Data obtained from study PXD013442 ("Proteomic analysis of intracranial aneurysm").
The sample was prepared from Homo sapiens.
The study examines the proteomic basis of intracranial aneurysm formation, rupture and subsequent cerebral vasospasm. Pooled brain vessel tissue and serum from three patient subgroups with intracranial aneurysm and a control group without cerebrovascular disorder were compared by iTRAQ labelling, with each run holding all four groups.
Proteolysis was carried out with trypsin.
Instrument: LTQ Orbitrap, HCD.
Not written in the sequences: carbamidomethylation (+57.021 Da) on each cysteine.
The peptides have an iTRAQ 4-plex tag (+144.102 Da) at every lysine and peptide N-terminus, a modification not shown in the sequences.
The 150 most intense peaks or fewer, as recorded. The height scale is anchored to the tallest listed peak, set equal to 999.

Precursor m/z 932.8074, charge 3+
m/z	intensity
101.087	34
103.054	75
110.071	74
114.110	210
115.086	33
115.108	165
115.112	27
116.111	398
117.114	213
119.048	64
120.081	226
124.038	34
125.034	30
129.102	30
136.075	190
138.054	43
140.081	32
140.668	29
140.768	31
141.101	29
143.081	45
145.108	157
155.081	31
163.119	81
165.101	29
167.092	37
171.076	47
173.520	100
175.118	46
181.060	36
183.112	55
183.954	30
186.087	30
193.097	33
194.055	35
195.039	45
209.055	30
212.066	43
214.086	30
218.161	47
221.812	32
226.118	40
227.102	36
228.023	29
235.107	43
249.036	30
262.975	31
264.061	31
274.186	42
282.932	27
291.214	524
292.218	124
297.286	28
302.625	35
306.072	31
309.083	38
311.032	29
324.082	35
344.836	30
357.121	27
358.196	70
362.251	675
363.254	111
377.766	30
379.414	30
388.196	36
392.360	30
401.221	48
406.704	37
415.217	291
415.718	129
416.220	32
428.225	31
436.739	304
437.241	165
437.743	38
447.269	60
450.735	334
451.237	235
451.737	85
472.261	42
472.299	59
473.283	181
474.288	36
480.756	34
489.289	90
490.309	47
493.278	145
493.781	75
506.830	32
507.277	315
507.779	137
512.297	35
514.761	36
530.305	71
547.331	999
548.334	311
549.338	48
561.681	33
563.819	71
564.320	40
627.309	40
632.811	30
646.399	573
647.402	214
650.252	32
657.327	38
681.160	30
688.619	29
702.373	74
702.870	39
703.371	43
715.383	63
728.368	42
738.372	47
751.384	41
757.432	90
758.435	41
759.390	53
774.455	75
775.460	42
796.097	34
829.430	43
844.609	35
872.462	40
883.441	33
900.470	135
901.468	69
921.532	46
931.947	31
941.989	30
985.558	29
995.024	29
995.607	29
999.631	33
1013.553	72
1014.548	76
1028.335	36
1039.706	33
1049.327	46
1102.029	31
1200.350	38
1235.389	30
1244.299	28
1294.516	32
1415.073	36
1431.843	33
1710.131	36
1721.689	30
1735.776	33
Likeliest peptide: TSRPENAIIYNNNEDFQVGQAK, probability 99%
Chemical formula: C115[13C]6H190N34[15N]2O40
Calculated mass: 2795.4082 Da
Backbone bonds with an ion: 15 of 21
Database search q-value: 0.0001
Peak annotations: 114.11 [tag reporter], 115.11 [tag reporter], 115.11 [tag reporter], 116.11 [tag reporter], 117.11 [tag reporter], 120.08 [Imm-F], 136.08 [Imm-Y], 145.11 [tag ion], 186.09 [int. NA], 218.16 [a1], 227.10 [int. PE], 274.19 [y1-NH3], 291.21 [y1], 292.22 [y1 M+1], 358.20 [b5++], 362.25 [y2], 363.25 [y2 M+1], 406.70 [b6-NH3++], 415.22 [b6++], 415.72 [b6++ M+1], 416.22 [b6++ M+2], 450.74 [b7++], 451.24 [b7++ M+1], 451.74 [b7++ M+2], 472.26 [b3-NH3], 472.30 [y3-H2O], 473.28 [y3-NH3], 474.29 [y3-NH3 M+1], 489.29 [b3], 490.31 [y3], 507.28 [b8++], 507.78 [b8++ M+1], 530.31 [y4-NH3], 547.33 [y4], 548.33 [y4 M+1], 549.34 [y4 M+2], 563.82 [b9++], 564.32 [b9++ M+1], 646.40 [y5], 647.40 [y5 M+1], 702.37 [b11++], 702.87 [b11++ M+1], 703.37 [b11++ M+2], 715.38 [b5], 757.43 [y6-NH3], 758.44 [y6-NH3 M+1], 759.39 [b12++], 774.46 [y6], 775.46 [y6 M+1], 829.43 [b6], 883.44 [b7-NH3], 900.47 [b7], 901.47 [b7 M+1], 921.53 [y7], 985.56 [a8], 1013.55 [b8], 1014.55 [b8 M+1]